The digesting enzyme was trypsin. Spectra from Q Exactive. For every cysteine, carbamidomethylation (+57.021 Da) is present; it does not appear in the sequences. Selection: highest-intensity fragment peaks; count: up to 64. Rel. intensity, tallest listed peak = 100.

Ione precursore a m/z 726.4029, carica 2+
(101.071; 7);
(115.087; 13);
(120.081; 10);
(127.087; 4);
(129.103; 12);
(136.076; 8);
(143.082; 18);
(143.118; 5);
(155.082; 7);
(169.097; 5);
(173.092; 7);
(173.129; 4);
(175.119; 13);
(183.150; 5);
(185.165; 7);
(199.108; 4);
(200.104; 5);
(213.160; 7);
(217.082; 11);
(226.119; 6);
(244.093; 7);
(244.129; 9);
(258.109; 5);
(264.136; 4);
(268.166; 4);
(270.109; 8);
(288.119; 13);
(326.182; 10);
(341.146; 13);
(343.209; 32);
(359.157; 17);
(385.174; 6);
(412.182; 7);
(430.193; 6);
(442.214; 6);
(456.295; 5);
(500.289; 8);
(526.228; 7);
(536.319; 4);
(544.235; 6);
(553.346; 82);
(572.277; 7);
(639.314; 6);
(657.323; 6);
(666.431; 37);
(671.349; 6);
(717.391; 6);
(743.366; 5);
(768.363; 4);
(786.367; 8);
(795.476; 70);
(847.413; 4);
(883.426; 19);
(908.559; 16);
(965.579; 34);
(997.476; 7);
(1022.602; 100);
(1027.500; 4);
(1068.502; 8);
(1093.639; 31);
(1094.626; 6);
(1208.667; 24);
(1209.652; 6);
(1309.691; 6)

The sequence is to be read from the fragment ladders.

The precursor, m/z 726.4029 with charge state 2+, has neutral mass 1450.791 Da.

y series, C-terminal residue first, counted from water plus a proton (19.018):
y1 175.119: +156.101 = R
y3 343.209: +168.090 = possibly A + P
y4 456.295: +113.086 = L/I
y5 553.346: +97.051 = P
y6 666.431: +113.085 = L/I
y7 795.476: +129.045 = E
y8 908.559: +113.083 = L/I
y9 965.579: +57.020 = G
y10 1022.602: +57.023 = G
y11 1093.639: +71.037 = A
y12 1208.667: +115.028 = D
From the final y ion to the whole peptide (MH+): 243.13 = possibly D + K, or R + S

From the N-terminus, the b series, with one proton (1.007) as its origin:
b2 143.082: +142.075 = tentatively A + A
b3 244.129: +101.047 = T
b4 359.157: +115.028 = D
b5 430.193: +71.036 = A
b? 544.235: +114.042 = tentatively N, or G + G
b? 657.323: +113.088 = L/I
b? 786.367: +129.044 = E

These singly charged ions give only part of the sequence: <142.075>TDAGGLELPL<168.090>R. Any L could be I.

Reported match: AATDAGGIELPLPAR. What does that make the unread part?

AA weighs 142.074, for the gap of 142.075.
PA weighs 168.090, for the gap of 168.090.
The peptide's calculated mass is 1450.778 Da.

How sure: 0.90
Matched peaks:
a2+	115.087
b2+	143.082
int. AT-H2O	155.082
int. PA	169.097
int. AT	173.092
y1+	175.119
int. TD	217.082
b3-H2O+	226.119
int. DAG	244.093
b3+	244.129
int. ATD-H2O	270.109
int. ATD	288.119
y3-NH3+	326.182
b4-H2O+	341.146
y3+	343.209
b4+	359.157
b5-H2O+	412.182
b5+	430.193
y4+	456.295
b7-H2O+	526.228
y5-NH3+	536.319
b7+	544.235
y5+	553.346
b8-H2O+	639.314
b8+	657.323
y6+	666.431
parent-H2O++	717.391
b9+	786.367
y7+	795.476
y8+	908.559
y9+	965.579
y10+	1022.602
y11+	1093.639
y12+	1208.667